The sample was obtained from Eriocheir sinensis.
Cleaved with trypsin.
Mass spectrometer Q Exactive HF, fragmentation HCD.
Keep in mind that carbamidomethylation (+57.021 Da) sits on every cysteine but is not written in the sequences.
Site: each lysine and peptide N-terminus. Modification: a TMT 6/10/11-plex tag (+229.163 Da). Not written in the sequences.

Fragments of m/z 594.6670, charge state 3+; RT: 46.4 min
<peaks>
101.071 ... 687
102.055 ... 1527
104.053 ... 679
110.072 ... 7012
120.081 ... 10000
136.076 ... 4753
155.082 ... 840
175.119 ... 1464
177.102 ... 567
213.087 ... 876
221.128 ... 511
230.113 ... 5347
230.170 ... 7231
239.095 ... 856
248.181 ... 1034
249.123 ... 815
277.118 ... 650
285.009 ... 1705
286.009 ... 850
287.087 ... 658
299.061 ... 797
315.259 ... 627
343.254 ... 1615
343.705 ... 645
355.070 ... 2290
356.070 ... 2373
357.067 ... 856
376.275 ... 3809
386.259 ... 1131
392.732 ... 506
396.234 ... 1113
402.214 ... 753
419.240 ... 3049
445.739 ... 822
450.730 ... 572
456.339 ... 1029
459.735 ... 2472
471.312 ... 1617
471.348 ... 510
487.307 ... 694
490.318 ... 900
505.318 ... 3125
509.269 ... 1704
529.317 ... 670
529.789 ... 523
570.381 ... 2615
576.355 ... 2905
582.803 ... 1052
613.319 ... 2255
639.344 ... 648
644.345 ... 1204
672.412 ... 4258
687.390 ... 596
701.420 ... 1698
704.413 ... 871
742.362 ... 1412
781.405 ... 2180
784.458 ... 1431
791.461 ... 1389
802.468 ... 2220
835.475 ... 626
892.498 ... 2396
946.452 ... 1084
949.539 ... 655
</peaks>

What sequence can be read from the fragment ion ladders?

Taking the precursor at m/z 594.6670 with its charge of 3+, we get a neutral mass of 1780.979 Da.

For the y series, read from the C-terminus and start from water plus a proton (19.018):
y1 376.275: +357.257 = K(+229.16)
y2 505.318: +129.043 = E
y3 576.355: +71.037 = A
y4 704.413: +128.058 = Q
Last y ion to whole peptide (MH+): 1077.57 = an unassigned stretch

b series read N-terminus first; origin at a proton (1.007):
b1 343.254: +342.247 = L/I with the terminal +229.16
b2 471.312: +128.058 = Q
b3 570.381: +99.069 = V
b4 701.420: +131.039 = M
b5 802.468: +101.048 = T
b6 949.539: +147.071 = F

Given the precursor mass, the b ion at 949.539 and the y ion at 704.413 break bonds that are 129.04 apart: E

matched_peptide = IQVMTFEQAEK; calculated_mass = 1780.980 Da. Telling L from I takes more than these masses.

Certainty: very strong, 99%
What each peak is:
101.071,Imm-Q
102.055,Imm-E
104.053,Imm-M
120.081,Imm-F
230.170,cleaved tag
315.259,a1
343.254,b1
343.705,y4-H2O²⁺
376.275,y1
471.312,b2
487.307,y2-H2O
505.318,y2
570.381,b3
576.355,y3
687.390,y4-NH3
701.420,b4
704.413,y4
784.458,b5-H2O
802.468,b5
949.539,b6